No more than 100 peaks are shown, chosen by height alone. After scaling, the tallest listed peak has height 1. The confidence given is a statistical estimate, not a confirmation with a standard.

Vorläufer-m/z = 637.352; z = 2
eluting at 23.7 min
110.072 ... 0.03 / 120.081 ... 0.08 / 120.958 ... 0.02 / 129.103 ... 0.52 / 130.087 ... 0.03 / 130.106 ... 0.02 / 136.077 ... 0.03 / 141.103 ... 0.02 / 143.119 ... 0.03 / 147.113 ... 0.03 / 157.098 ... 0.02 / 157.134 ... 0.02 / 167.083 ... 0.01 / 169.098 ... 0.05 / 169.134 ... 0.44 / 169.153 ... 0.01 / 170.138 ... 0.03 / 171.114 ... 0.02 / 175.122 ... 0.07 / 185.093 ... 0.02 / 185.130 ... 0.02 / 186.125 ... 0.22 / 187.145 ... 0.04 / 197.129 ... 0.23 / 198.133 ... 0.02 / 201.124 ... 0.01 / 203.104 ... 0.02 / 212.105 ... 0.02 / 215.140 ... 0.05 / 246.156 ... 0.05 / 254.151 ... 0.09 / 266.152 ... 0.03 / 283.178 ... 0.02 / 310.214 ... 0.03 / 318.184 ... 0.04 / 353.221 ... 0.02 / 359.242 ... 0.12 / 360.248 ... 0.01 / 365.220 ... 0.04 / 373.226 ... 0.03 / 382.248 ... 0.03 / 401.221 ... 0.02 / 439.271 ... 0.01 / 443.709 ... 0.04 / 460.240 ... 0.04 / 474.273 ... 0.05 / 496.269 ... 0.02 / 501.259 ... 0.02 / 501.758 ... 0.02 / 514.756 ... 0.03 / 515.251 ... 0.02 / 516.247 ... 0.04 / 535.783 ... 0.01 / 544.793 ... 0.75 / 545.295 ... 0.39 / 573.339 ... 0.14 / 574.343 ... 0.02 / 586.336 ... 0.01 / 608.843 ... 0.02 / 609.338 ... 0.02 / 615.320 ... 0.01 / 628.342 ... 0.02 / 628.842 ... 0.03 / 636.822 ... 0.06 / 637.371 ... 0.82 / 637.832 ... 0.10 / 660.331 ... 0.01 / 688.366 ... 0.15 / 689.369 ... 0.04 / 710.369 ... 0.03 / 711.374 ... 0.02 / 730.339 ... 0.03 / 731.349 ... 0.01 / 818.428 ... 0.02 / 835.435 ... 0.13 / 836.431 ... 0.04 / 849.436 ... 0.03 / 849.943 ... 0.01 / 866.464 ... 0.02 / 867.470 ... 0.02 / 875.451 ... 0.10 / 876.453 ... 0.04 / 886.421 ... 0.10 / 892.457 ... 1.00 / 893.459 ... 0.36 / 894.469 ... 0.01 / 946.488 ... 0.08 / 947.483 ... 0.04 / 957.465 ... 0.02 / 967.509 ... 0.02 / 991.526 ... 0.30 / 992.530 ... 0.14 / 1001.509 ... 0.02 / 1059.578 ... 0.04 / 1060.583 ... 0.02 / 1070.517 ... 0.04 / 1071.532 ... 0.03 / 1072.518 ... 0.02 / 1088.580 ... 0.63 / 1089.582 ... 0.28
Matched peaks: y1 = 175.122, y2 = 246.156, y3 = 359.242, y4 = 474.273, y5 = 573.339, y6 = 688.366, y7 = 835.435, y8 = 892.457, y9 = 991.526, y9^2 = 496.269, y10 = 1088.580, y10^2 = 544.793, y11^2 = 608.843, b2 = 186.125, b3 = 283.178, b4 = 382.248, b5 = 439.271, b6 = 586.336, y10-H2O^2 = 535.783, b2-NH3 = 169.098, b3-NH3 = 266.152, b4-NH3 = 365.220, prec-H2O^2 = 628.342, prec-NH3^2 = 628.842, internal VG-CO = 129.103, internal VG = 157.098, internal IA-CO = 157.134, internal PV-CO = 169.134, internal IA = 185.130, internal PV = 197.129, internal PVG = 254.151, internal PVGF = 401.221, internal PVGFD = 516.247, internal PVGFDV = 615.320, F immonium = 120.081, internal VG-CO isotope = 130.106, internal PV-CO isotope = 170.138, internal PV isotope = 198.133, y3 isotope = 360.248, y10^2 isotope = 545.295, y5 isotope = 574.343, y6 isotope = 689.369, y7 isotope = 836.431, y8 isotope = 893.459, y8 2nd isotope = 894.469, y9 isotope = 992.530, y10 isotope = 1089.582
Sequence: GKPVGFDVDIAR
Reliability: high
Elemental formula: C57H92N16O17 | Calculated mass: 1272.6826 Da | Explained intensity: 74% | Bonds covered: 11 of 11 | From protein: ABC transporter substrate-binding protein (C3Y92_02800, A0A4P6HIK5) | Residues: 63-74
Likely interfering peptide: LTLAGGETVVADK [z=2] - y1 = 147.113, b2 = 215.140, y8 = 818.428, y9 = 875.451, y10 = 946.488, y11 = 1059.578

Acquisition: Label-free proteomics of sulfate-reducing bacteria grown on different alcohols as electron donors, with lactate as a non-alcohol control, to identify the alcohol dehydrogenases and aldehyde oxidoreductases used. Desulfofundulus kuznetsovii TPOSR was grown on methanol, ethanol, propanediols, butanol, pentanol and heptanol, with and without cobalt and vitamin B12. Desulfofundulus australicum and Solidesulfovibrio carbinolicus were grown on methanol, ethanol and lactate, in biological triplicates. The proteins were cleaved with trypsin. Fragmentation by HCD; spectra measured on Orbitrap Exploris 480.